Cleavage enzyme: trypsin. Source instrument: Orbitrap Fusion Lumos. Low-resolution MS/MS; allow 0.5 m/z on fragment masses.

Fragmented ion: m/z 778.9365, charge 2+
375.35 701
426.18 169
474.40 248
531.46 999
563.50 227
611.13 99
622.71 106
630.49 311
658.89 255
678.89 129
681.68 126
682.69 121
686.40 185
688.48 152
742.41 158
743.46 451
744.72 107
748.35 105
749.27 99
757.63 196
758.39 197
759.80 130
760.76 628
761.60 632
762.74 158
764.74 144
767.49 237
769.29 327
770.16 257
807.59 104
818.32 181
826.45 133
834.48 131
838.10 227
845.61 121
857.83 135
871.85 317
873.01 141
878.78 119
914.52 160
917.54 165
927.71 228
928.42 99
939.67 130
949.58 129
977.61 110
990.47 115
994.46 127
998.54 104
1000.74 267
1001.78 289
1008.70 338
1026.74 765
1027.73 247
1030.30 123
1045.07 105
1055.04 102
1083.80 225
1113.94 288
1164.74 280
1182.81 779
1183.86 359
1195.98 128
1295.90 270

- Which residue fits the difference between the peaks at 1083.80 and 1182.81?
  It works out to 99.01, which fits valine (V) (residue mass 99.07).

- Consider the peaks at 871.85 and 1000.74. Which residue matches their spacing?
  With a residue mass of 129.04, glutamate (E) matches the gap of 128.89.

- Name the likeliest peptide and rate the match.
  GTADVLEQLVGVLSR
Match probability: 0.99

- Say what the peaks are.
  375.35 y3 | 474.40 y4 | 531.46 y5 | 630.49 y6 | 743.46 y7 | 871.85 y8 | 1000.74 y9 | 1113.94 y10 | 686.40 b7 | 927.71 b9 | 1026.74 b10 | 1083.80 b11 | 1182.81 b12 | 1295.90 b13 | 1008.70 b10-H2O | 1164.74 b12-H2O | 873.01 y8 M+1 | 1027.73 b10 M+1 | 1183.86 b12 M+1

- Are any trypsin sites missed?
  None.

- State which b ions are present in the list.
  b7, b9, b10, b11, b12 and b13.